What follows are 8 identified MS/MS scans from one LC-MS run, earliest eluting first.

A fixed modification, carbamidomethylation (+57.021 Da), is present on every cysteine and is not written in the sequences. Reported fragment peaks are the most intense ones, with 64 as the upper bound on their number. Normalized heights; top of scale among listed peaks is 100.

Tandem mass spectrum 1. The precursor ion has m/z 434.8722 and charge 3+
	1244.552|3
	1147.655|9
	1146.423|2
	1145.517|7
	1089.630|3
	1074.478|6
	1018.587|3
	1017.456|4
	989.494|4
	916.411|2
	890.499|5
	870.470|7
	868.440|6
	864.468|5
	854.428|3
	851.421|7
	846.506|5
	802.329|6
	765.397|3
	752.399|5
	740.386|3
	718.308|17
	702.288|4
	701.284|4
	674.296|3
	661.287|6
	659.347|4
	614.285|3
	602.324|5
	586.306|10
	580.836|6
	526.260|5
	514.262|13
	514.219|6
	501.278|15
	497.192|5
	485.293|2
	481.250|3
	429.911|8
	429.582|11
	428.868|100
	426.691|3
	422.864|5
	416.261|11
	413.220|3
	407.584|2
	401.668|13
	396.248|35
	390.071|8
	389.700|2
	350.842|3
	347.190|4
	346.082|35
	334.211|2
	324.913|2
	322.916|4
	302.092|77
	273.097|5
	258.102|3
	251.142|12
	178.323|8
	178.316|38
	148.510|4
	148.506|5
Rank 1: HCAQFGTPTGAR
Estimated probability: 99%
Runners-up: n/a
Mods: only the fixed ones
Bond coverage: 9 of 11
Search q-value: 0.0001
Precursor neutral mass: 1301.595 Da
Fragment matches:
y5 501.278
y5 2+ 251.142
y6 +T 602.324
y7 +G 659.347
z6 586.306
z10 989.494
b4 497.192
b6 +FG 701.284
b7 +T 802.329
b7 2+ 401.668
c4 514.219
c5 +F 661.287
c6 +G 718.308
c8 +TP 916.411
c9 +T 1017.456
c10 +G 1074.478
c11 +A 1145.517
prec-H2O 3+ 428.868

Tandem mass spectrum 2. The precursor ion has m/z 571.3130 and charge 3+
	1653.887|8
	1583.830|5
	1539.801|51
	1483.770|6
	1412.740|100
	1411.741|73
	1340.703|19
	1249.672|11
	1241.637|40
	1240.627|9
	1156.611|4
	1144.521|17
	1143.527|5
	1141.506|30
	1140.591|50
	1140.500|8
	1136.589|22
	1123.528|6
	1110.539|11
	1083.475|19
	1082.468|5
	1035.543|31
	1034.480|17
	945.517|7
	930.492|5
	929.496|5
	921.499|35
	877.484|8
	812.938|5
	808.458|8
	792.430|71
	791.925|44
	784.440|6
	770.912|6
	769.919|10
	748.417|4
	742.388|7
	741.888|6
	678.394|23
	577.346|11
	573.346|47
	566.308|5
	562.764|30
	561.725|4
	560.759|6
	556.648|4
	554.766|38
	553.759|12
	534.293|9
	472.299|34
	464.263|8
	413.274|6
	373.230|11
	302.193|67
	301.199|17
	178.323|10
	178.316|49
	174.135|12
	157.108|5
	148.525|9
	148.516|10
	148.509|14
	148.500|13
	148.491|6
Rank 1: RQAVTNPHNTLYAVK
Estimated probability: 99%
Runners-up: n/a
Mods: none
Bond coverage: 13 of 14
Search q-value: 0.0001
Precursor neutral mass: 1710.917 Da
Fragment matches:
y7 808.458
y8 +H 945.517
y10 +NP 1156.611
z3 +AVK 301.199
z4 +Y 464.263
z5 +L 577.346
z6 +T 678.394
z7 +N 792.430
z8 +H 929.496
z10 +NP 1140.591
z11 +T 1241.637
z12 +V 1340.703
z13 +A 1411.741
z14 +Q 1539.801
c1 +R 174.135
c2 +Q 302.193
c3 +A 373.230
c4 +V 472.299
c5 +T 573.346
c7 +NP 784.440
c8 +H 921.499
c9 +N 1035.543
c10 +T 1136.589
c11 +L 1249.672
c12 +Y 1412.740
c13 +A 1483.770
c13 2+ 742.388
c14 2+ +V 791.925
y11-NH3 1240.627
z8 isotope 930.492

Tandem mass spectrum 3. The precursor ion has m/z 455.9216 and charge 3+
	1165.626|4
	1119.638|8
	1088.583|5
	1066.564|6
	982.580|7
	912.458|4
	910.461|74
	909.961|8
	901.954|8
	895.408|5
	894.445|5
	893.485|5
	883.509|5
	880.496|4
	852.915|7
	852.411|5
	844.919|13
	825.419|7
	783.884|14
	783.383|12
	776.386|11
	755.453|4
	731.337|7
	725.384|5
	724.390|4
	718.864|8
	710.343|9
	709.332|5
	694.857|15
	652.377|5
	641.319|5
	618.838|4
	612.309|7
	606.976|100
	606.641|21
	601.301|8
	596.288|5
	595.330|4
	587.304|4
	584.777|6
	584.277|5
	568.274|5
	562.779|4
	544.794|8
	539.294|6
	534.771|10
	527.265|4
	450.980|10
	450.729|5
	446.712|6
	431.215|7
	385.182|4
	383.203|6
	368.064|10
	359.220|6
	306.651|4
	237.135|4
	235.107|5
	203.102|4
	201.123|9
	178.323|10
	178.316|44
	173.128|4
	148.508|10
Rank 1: TEHVQVGGLQVAK
Estimated probability: 90%
Runners-up: n/a
Mods: none
Bond coverage: 8 of 12
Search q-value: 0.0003
Precursor neutral mass: 1364.743 Da
Fragment matches:
z8 755.453
z9 +Q 883.509
z10 +V 982.580
z11 +H 1119.638
c3 +TEH 385.182
c5 +VQ 612.309
c8 +VGG 825.419
c10 +LQ 1066.564
c11 +V 1165.626
c12 2+ +A 618.838
y2-NH3 201.123
a2 203.102

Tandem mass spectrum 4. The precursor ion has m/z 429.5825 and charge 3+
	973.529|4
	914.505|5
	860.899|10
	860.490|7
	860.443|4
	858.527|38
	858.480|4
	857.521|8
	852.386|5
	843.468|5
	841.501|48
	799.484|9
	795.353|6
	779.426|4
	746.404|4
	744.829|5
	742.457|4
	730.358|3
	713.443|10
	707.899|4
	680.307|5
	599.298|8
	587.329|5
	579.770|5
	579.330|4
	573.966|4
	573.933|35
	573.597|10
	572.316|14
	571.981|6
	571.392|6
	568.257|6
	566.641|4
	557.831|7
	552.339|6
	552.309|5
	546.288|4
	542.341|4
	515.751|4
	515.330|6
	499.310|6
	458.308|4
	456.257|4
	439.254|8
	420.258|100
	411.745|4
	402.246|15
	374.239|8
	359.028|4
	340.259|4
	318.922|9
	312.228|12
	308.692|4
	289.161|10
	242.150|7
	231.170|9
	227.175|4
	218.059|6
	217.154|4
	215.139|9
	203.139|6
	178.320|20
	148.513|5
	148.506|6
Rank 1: LDKDGLSQVAIK
Estimated probability: 90%
Runners-up: n/a
Mods: none
Bond coverage: 7 of 11
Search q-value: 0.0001
Precursor neutral mass: 1285.726 Da
Fragment matches:
y11 2+ 587.329
z5 542.341
z7 +LS 742.457
z8 +G 799.484
z9 +D 914.505
c3 +LDK 374.239
c5 +DG 546.288
c7 +LS 746.404
c9 +QV 973.529
c11 2+ +AI 579.330

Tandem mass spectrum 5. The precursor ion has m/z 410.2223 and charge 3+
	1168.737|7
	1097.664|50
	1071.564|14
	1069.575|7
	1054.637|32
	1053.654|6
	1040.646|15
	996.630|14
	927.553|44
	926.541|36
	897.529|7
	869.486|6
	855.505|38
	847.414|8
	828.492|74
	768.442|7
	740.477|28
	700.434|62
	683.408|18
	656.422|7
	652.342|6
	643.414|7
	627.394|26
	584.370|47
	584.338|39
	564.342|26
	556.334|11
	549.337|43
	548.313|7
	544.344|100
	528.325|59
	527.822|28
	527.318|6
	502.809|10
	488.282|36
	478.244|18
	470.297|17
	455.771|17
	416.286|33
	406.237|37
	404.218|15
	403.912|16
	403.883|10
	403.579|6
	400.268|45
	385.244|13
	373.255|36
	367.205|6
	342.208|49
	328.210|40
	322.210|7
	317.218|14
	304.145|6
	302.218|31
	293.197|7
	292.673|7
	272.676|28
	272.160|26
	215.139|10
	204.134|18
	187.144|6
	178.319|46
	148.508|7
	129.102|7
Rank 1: KFFGATVTAMR
Estimated probability: 90%
Runners-up: n/a
Mods: none
Bond coverage: 5 of 10
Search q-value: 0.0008
Precursor neutral mass: 1227.645 Da
Fragment matches:
y4 478.244
b6 652.342
c2 +KF 293.197
c7 768.442
c8 +T 869.486
c10 +AM 1071.564
b7-H2O 2+ 367.205
prec-H2O 3+ 404.218
Another precursor seems to contribute: VGKADLVQVIGK (3+, m/z 409.59): y2 204.134, y3 317.218, y4 416.286, y5 544.344, b6 584.338, y6 643.414, b7 683.408

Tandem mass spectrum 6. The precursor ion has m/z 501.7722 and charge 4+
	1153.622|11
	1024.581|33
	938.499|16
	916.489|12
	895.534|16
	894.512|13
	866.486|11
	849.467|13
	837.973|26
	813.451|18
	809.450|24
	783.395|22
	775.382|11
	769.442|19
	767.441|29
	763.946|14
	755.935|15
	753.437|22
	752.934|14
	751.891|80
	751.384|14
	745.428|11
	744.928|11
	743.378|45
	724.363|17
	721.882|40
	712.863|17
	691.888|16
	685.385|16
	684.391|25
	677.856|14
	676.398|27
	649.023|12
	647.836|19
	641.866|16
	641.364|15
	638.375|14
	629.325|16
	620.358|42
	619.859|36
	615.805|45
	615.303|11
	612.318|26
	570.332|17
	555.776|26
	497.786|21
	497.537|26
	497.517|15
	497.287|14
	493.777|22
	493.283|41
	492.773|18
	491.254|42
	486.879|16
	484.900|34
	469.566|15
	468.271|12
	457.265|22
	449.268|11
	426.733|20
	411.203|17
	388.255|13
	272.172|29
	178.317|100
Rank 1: QYADKTKEELAEAAIPVK
Estimated probability: 99%
Runners-up: n/a
Mods: none
Bond coverage: 12 of 17
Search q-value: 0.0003
Precursor neutral mass: 2003.060 Da
Fragment matches:
y14 2+ 763.946
y17 2+ +YAD 938.499
z9 895.534
z10 +E 1024.581
z11 +E 1153.622
z12 2+ +K 641.364
z13 2+ +T 691.888
z14 2+ +K 755.935
z15 2+ +D 813.451
b12 3+ 469.566
c6 724.363
c7 2+ +K 426.733
c8 2+ +E 491.254
c9 2+ +E 555.776
c10 2+ +L 612.318
c11 2+ +A 647.836
c14 2+ +EAA 783.395
prec-NH3 4+ 497.517
z12 2+ isotope 641.866

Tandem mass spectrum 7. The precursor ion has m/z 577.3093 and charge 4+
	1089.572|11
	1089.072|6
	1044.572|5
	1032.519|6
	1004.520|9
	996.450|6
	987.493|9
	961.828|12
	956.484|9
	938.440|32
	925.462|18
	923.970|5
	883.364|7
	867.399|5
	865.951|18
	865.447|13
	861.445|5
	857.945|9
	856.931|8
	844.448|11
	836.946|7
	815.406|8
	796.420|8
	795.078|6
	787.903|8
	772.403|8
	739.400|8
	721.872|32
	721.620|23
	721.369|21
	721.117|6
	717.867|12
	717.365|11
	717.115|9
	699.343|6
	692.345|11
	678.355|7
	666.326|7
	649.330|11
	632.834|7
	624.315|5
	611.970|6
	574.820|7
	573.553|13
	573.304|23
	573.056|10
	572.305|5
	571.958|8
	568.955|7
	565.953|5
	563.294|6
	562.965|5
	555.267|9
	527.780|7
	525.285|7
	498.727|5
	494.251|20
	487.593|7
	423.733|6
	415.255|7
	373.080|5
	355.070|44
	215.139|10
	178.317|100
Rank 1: LLAFAAHNHGVDLTNEELLTK
Estimated probability: 90%
Runners-up: n/a
Mods: none
Bond coverage: 8 of 20
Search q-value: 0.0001
Precursor neutral mass: 2305.208 Da
Fragment matches:
y7 2+ 423.733
z9 1044.572
b14 3+ 487.593
b15 2+ +N 787.903
b18 3+ +EEL 649.330
c10 2+ 525.285
c11 2+ +V 574.820
c14 2+ +DLT 739.400
c15 2+ +N 796.420
c17 2+ +EE 925.462
c20 2+ +LLT 1089.072
prec-NH3 4+ 573.056
prec-NH3 4+ isotope 573.304
prec-NH3 4+ 2nd isotope 573.553
c20 2+ isotope 1089.572

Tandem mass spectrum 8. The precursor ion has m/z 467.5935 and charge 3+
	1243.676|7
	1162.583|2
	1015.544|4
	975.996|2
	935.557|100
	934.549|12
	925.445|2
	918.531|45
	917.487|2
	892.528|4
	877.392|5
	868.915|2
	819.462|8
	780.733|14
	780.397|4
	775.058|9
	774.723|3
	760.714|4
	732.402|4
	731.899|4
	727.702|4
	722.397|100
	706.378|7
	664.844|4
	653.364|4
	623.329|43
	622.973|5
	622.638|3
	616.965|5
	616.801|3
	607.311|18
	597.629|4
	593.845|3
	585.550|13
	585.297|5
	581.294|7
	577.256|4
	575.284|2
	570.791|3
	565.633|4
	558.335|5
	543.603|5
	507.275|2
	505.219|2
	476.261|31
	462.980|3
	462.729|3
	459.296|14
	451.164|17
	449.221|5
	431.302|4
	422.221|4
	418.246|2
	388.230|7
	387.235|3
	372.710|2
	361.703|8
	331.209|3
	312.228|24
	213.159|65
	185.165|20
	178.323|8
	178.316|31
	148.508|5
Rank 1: QLQSSLWGLGGVR
Estimated probability: 90%
Runners-up: n/a
Mods: none
Bond coverage: 7 of 12
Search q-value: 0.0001
Precursor neutral mass: 1399.759 Da
Fragment matches:
y3 +GVR 331.209
y4 +G 388.230
y6 +GL 558.335
y7 2+ +W 372.710
z10 1015.544
c3 +QLQ 387.235
c8 917.487
c12 1243.676
y10-H2O 2+ 507.275

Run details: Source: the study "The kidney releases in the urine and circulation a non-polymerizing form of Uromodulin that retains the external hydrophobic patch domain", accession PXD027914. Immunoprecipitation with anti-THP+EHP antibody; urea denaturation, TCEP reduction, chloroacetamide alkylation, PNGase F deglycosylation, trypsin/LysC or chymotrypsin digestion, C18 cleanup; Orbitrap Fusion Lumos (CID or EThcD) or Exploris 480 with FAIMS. Conditions of this sample: organism: Homo sapiens; method: Orbitrap Fusion Lumos, trypsin digest, EThcD. Protein cleavage by trypsin. These are EThcD spectra.